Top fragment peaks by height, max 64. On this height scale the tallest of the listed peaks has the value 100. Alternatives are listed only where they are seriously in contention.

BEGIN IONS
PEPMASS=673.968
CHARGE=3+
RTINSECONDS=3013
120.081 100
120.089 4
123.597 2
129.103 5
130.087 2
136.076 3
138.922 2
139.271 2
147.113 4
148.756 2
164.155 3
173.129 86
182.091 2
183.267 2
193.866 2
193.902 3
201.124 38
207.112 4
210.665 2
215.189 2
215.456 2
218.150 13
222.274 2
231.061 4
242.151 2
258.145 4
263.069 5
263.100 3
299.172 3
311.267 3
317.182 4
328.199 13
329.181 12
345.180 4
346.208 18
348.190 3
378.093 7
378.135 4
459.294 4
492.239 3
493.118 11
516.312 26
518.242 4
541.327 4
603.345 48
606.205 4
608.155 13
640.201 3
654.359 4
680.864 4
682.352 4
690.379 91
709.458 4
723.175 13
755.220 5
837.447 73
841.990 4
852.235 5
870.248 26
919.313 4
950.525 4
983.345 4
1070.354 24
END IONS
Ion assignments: 147.113 (y1 +K), 218.150 (y2 +A), 346.208 (y3 +Q), 459.294 (y4 +I), 516.312 (y5 +G), 603.345 (y6 +S), 690.379 (y7 +S), 837.447 (y8 +F), 950.525 (y9 +I), 201.124 (b2 +SI), 348.190 (b3 +F), 1070.354 (b9), 129.103 (y1-18), 130.087 (y1-17), 328.199 (y3-18), 329.181 (y3-17), 173.129 (a2), 231.061 (internal-DD), 242.151 (internal-IQ), 258.145 (internal-SGI), 263.069 (internal-DM(ox)), 263.100 (internal-FD), 299.172 (internal-GIQ), 345.180 (internal-SSGI), 120.081 (imm(F))
Sequence: SIFDDDM(ox)DDIFSSGIQAK
Confidence in the match: 0.99
Modifications: oxidation on M7; Formula: C86H130N20O34S; Theoretical neutral mass: 2018.8779 Da; Explained intensity: 77%; Bonds covered: 11 of 17; Taxon: Homo sapiens; Order not shown by the fragments: S1-I2, D4-D9

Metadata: organism=Homo sapiens. enzyme=trypsin. The fragmentation method was HCD.